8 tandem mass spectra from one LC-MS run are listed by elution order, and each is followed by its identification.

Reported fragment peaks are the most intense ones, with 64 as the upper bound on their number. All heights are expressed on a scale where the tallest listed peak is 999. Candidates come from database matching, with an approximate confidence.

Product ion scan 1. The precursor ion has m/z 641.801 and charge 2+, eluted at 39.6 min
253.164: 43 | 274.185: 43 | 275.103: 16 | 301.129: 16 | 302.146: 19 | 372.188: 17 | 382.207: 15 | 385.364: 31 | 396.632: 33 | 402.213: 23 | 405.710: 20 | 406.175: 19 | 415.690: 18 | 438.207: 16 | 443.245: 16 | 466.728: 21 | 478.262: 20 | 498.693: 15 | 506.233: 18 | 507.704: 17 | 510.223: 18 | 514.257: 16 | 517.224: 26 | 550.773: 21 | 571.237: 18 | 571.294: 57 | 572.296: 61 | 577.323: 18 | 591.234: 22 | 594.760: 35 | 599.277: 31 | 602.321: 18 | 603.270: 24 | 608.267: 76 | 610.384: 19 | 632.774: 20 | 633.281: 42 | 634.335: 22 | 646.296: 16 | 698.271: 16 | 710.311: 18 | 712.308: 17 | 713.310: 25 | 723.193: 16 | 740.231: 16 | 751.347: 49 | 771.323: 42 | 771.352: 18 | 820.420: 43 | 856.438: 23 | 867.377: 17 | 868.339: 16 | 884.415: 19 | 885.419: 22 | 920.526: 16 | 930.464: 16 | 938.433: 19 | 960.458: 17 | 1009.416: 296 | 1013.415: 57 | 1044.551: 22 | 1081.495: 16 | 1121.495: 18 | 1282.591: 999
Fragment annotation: [(253.164, "b2-NH3"), (274.185, "y2"), (372.188, "y3-NH3"), (498.693, "y7-NH3^2"), (571.294, "b4"), (633.281, "precursor-NH3^2"), (712.308, "y5"), (1009.416, "b7"), (1013.415, "y7"), (1282.591, "precursor")]
Top hit: LRWDYC[+57.0215]DVR
Est. probability: 0.85
Not ruled out: another sequence or form (confidence 0.15)
Chemical formula: C56H83N17O16S | Cleavages seen: 3 of 8 | Neutral mass: 1281.587 Da | Stretches of unproven order: L1-R2, W3-D4, Y5-D7, V8-R9

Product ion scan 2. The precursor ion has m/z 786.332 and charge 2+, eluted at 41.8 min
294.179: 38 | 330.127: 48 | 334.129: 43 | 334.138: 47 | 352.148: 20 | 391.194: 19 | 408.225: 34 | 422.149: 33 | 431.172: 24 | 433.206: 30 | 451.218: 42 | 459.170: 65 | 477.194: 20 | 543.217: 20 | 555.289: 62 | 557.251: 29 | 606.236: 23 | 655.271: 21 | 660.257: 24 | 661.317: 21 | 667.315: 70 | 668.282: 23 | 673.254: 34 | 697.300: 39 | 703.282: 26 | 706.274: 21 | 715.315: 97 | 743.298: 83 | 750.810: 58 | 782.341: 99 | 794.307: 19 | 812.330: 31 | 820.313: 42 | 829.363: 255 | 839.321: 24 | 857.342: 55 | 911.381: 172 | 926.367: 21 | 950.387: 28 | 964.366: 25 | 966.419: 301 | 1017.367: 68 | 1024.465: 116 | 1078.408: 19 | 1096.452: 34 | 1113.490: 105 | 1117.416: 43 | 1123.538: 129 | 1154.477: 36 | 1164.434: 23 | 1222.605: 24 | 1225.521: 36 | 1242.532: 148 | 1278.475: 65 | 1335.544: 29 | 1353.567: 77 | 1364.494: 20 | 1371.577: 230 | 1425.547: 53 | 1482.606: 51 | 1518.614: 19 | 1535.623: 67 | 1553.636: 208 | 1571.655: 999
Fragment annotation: [(294.179, "y2"), (330.127, "b3"), (391.194, "y3-NH3"), (408.225, "y3"), (422.149, "int NC[+57.0215]F"), (431.172, "a4"), (459.170, "b4"), (543.217, "int EEFH"), (555.289, "y4"), (557.251, "y8^2"), (606.236, "b5"), (715.315, "y5"), (743.298, "b6"), (750.810, "y11^2"), (812.330, "y6-NH3"), (829.363, "y6"), (839.321, "b7-H2O"), (857.342, "b7"), (966.419, "y7"), (1017.367, "b8"), (1096.452, "y8-NH3"), (1113.490, "y8"), (1164.434, "b9"), (1242.532, "y9"), (1278.475, "b10"), (1353.567, "y10-H2O"), (1371.577, "y10"), (1425.547, "b11"), (1482.606, "y11-H2O"), (1571.655, "precursor")]
Top hit: AEEEFHNC[+57.0215]FNFK
Est. probability: 0.99
Not ruled out: -
Chemical formula: C70H94N18O22S | Cleavages seen: 11 of 11 | From protein: Alpha-2-macroglobulin-like (LOC113058413, A0A6P6LBR4) | Position in protein: 78-89 | Neutral mass: 1570.649 Da | Stretches of unproven order: none

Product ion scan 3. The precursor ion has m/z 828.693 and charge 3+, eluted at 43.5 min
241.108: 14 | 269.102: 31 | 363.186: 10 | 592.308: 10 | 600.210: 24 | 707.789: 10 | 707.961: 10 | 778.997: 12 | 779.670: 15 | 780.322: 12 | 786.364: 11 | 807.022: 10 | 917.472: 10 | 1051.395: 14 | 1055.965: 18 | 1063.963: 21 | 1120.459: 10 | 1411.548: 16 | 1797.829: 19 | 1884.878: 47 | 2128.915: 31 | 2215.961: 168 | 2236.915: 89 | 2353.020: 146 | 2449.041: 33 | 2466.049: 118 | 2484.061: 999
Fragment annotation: [(241.108, "a2"), (269.102, "b2"), (363.186, "y3"), (600.210, "b5"), (786.364, "y12^2"), (917.472, "y7"), (1055.965, "y17-H2O^2"), (1797.829, "y14"), (1884.878, "y15"), (2128.915, "y17"), (2215.961, "y18"), (2236.915, "b18"), (2353.020, "y19"), (2484.061, "precursor")]
Top hit: MHSEDSPEHHDHQFFFLDTK
Est. probability: 0.90
Not ruled out: -
Chemical formula: C110H150N30O35S | Cleavages seen: 9 of 19 | Neutral mass: 2483.057 Da | Stretches of unproven order: E4-D5, P7-E8, H9-Q13, F14-L17, T19-K20

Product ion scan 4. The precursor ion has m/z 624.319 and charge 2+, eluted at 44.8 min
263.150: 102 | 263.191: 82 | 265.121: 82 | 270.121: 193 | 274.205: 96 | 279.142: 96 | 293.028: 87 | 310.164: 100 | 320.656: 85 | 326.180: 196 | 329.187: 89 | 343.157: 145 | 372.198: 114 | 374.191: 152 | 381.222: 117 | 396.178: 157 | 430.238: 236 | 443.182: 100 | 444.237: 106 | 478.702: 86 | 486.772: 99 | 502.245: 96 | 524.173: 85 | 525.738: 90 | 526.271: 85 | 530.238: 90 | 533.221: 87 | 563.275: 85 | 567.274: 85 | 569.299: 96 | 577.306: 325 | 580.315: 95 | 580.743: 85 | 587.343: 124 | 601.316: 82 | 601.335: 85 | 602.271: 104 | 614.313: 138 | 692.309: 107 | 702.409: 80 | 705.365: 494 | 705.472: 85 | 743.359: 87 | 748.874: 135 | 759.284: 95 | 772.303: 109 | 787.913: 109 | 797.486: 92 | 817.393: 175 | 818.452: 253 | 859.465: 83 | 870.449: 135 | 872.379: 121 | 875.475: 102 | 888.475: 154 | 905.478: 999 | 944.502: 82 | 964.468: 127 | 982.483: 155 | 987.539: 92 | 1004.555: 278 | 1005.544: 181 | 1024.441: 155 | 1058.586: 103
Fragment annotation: [(326.180, "y3-NH3"), (343.157, "b3"), (430.238, "y4"), (444.237, "y8-H2O^2"), (577.306, "y5"), (705.365, "y6"), (818.452, "y7"), (905.478, "y8"), (1004.555, "y9")]
Top hit: NEVSLQFSPAR
Est. probability: 0.99
Not ruled out: -
Chemical formula: C54H86N16O18 | Cleavages seen: 6 of 10 | From protein: Alpha-2-macroglobulin (LOC113115116, A0A6P6QYB1) | Position in protein: 570-580 | Neutral mass: 1246.623 Da | Stretches of unproven order: N1-E2, S8-R11

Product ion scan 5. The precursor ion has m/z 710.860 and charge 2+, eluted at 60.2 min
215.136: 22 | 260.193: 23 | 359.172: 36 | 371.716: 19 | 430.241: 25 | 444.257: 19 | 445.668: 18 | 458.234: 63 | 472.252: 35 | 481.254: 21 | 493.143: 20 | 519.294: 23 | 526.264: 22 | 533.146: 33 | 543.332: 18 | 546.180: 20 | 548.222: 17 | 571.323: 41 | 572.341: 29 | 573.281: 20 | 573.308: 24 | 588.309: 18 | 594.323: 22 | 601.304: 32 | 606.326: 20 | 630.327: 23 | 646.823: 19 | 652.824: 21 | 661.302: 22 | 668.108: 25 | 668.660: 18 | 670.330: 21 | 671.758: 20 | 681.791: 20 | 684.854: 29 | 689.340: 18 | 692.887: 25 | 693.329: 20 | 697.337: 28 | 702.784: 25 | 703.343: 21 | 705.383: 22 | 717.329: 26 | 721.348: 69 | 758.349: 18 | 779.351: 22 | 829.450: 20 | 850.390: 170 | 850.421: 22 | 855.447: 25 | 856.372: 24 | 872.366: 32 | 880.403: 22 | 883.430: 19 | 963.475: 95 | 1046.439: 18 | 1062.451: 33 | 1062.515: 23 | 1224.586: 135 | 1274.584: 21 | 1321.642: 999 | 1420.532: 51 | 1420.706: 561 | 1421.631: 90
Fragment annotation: [(260.193, "y2"), (430.241, "a5"), (458.234, "b5"), (472.252, "int PGGFI"), (519.294, "y4"), (571.323, "b6"), (588.309, "y5-H2O"), (606.326, "y5"), (703.343, "y6-H2O"), (721.348, "y6"), (850.390, "y7"), (963.475, "y8"), (1062.451, "b10"), (1224.586, "y11"), (1274.584, "b12"), (1321.642, "y12"), (1420.706, "precursor")]
Top hit: VPGGFIEDSC[+57.0215]VLK
Est. probability: 0.99
Not ruled out: -
Chemical formula: C63H101N15O20S | Cleavages seen: 10 of 12 | Neutral mass: 1419.705 Da | Stretches of unproven order: G3-F5

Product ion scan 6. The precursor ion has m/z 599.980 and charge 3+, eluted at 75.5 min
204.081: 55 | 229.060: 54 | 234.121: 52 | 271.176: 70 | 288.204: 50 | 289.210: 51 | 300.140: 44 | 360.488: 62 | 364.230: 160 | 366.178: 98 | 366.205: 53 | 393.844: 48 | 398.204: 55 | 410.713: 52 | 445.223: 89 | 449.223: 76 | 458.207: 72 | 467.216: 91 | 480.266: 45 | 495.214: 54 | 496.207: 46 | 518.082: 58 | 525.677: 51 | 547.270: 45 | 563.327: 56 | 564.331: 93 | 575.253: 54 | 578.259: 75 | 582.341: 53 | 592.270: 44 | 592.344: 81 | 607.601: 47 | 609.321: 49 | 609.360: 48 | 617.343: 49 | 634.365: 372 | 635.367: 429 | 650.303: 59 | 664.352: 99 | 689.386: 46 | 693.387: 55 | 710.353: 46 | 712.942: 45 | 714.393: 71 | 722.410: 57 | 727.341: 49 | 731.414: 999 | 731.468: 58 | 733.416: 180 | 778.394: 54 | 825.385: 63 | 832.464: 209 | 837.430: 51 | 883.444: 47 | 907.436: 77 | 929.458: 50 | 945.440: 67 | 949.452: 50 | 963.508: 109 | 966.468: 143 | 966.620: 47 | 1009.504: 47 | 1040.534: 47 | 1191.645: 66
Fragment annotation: [(229.060, "b2-NH3"), (271.176, "y2-NH3"), (288.204, "y2"), (364.230, "int LLH"), (366.178, "int HLD"), (398.204, "int TPAQ"), (563.327, "y4"), (609.321, "b5"), (617.343, "y5-NH3"), (634.365, "y5"), (714.393, "y6-NH3"), (722.410, "b6"), (731.414, "y6"), (832.464, "y7"), (837.430, "b7"), (949.452, "b8-NH3"), (966.468, "b8")]
Top hit: NMLLHLDETPAQFIR
Est. probability: 0.99
Not ruled out: -
Chemical formula: C80H128N22O23S | Cleavages seen: 8 of 14 | Neutral mass: 1796.918 Da | Stretches of unproven order: N1-H5, Q12-F13, I14-R15

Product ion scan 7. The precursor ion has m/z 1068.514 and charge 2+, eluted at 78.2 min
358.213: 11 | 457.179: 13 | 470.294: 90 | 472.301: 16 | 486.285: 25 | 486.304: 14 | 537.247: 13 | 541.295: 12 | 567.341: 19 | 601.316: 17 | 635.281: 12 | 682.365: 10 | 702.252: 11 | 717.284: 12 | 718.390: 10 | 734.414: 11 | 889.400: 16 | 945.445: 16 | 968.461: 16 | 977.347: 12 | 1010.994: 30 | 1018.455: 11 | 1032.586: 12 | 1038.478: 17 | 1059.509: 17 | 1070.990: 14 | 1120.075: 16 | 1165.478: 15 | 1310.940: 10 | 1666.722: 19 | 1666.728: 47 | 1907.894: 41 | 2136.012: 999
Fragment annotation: [(470.294, "b4"), (486.285, "y4"), (567.341, "b5"), (601.316, "y5"), (682.365, "b6"), (945.445, "y16-H2O^2"), (1010.994, "y17^2"), (1059.509, "precursor-H2O^2"), (1666.722, "y14"), (1907.894, "y16"), (2136.012, "precursor")]
Top hit: DIKIPDDQNFFSDDPLEK
Est. probability: 0.90
Not ruled out: -
Chemical formula: C95H142N22O34 | Cleavages seen: 7 of 17 | Neutral mass: 2135.013 Da | Stretches of unproven order: K3-I4, D7-D13, P15-K18

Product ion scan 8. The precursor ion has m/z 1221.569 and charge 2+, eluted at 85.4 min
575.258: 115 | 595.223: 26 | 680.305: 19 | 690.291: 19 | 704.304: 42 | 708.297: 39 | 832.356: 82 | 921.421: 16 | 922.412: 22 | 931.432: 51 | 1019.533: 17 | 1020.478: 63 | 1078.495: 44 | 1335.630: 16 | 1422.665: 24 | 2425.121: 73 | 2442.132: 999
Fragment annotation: [(575.258, "y5"), (595.223, "b5"), (680.305, "a6"), (690.291, "b6-H2O"), (704.304, "y6"), (708.297, "b6"), (832.356, "y7"), (921.421, "b8"), (931.432, "y8"), (1020.478, "b9"), (1078.495, "y9"), (1335.630, "y12"), (1422.665, "y13"), (2442.132, "precursor")]
Top hit: ANM[+15.9949]FDINVVSGSIFVQEPGMDR
Est. probability: 0.90
Not ruled out: -
Chemical formula: C105H164N28O35S2 | Cleavages seen: 10 of 21 | From protein: Cadherin-1 (LOC113106334, A0A6P6PS88) | Position in protein: 322-343 | Neutral mass: 2441.123 Da | Stretches of unproven order: A1-D5, N7-V8, G11-I13, P18-R22

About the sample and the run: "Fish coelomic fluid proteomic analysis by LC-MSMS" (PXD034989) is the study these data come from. Cleaved with trypsin. Data acquired on timsTOF Pro.